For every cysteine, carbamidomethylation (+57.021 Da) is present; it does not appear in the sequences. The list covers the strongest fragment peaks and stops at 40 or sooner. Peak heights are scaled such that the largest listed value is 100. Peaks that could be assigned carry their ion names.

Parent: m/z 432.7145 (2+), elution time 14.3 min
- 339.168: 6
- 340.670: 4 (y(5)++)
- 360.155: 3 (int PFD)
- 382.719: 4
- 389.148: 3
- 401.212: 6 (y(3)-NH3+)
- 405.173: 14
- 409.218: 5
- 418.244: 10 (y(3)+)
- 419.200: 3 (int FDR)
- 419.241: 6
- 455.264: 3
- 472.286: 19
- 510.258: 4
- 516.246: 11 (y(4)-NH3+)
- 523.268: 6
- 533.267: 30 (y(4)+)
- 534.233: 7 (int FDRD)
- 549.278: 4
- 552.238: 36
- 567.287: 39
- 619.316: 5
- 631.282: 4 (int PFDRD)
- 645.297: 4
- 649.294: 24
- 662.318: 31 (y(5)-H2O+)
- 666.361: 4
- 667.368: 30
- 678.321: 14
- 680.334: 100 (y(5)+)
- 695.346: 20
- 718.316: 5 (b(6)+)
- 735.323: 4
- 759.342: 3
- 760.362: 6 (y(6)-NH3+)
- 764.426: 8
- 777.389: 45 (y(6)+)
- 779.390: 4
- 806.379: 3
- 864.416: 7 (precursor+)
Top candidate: SPFDRDK
Confidence in the match: 0.99
Chemical formula: C37H57N11O13 | Calculated monoisotopic mass: 863.4137 Da | Error: +0.8 ppm | Backbone bonds with an ion: 5 of 6 | From protein: Transcriptional repressor NrdR (nrdR, B8H533) | Organism: Caulobacter vibrioides | Measured neutral mass: 863.414 Da | Residues whose order the peaks leave open: R5-D6

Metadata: Derived from Caulobacter vibrioides NA1000. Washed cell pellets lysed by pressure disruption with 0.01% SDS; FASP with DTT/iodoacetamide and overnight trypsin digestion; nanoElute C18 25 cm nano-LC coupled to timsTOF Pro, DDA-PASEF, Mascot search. Experimental condition: strain: NA1000; material: whole cells. The digest was prepared with trypsin. Acquisition instrument: timsTOF Pro.